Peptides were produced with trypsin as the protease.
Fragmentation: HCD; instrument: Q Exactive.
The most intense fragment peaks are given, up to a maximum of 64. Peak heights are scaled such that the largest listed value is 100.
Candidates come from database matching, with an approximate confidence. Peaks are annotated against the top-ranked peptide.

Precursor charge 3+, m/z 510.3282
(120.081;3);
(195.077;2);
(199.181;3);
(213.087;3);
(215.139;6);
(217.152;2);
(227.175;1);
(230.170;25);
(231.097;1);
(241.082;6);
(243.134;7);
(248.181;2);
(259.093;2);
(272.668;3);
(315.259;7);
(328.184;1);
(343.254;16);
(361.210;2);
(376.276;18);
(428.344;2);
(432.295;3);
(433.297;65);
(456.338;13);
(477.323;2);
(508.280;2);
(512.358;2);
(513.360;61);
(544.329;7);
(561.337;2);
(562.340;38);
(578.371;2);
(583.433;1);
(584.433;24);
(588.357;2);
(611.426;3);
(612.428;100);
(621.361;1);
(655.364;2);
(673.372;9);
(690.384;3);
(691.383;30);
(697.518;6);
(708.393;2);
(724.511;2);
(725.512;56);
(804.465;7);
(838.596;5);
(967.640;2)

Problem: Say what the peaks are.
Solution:
ion	m/z
b4+	612.428
y2+	433.297
b3+	513.360
b5+	725.512
y3+	562.340
y4+	691.383
intact tag	230.170
a4+	584.433
y1+	376.276
b1+	343.254
b2+	456.338
y4-H2O+	673.372
y3-H2O+	544.329
a1+	315.259
y5+	804.465
int. IE	243.134
a5+	697.518
int. IE-CO	215.139
int. EE-H2O	241.082
b6+	838.596
int. II-CO	199.181
y3-H2O++	272.668
int. EE	259.093
y2++	217.152
a2+	428.344
b7+	967.640
int. EE-CO	231.097
int. II	227.175

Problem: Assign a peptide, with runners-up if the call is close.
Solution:
* (+229.16)-LLGVIIEEGK(+229.16) | near certain